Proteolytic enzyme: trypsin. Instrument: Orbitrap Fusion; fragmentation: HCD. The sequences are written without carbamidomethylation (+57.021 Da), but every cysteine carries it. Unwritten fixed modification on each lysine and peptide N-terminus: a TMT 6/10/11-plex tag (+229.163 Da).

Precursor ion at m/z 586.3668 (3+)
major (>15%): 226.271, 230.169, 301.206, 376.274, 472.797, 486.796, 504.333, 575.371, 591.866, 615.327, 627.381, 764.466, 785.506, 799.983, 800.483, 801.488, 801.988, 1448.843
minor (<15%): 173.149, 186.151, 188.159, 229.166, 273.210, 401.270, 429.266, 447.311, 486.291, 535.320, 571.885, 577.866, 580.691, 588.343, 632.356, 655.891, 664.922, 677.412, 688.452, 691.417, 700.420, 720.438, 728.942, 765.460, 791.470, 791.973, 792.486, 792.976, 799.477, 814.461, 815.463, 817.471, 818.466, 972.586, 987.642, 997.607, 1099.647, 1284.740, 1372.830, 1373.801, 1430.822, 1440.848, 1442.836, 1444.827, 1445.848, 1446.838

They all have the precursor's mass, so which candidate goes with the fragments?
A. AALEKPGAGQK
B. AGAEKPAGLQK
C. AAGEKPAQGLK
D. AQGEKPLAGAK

D

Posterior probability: 99%
Assignments: intact tag at 230.169, a1 at 273.210, b1 at 301.206, y1 at 376.274, a2 at 401.270, b2 at 429.266, y2 at 447.311, b3 at 486.291, b5²⁺ at 486.796, y3 at 504.333, b6²⁺ at 535.320, y7²⁺ at 571.885, y4 at 575.371, parent-NH3³⁺ at 580.691, b7²⁺ at 591.866, b4 at 615.327, b8²⁺ at 627.381, b9²⁺ at 655.891, y9²⁺ at 664.922, y5 at 688.452, b10²⁺ at 691.417, y10-NH3²⁺ at 720.438, y10²⁺ at 728.942, y6 at 785.506, b5 at 972.586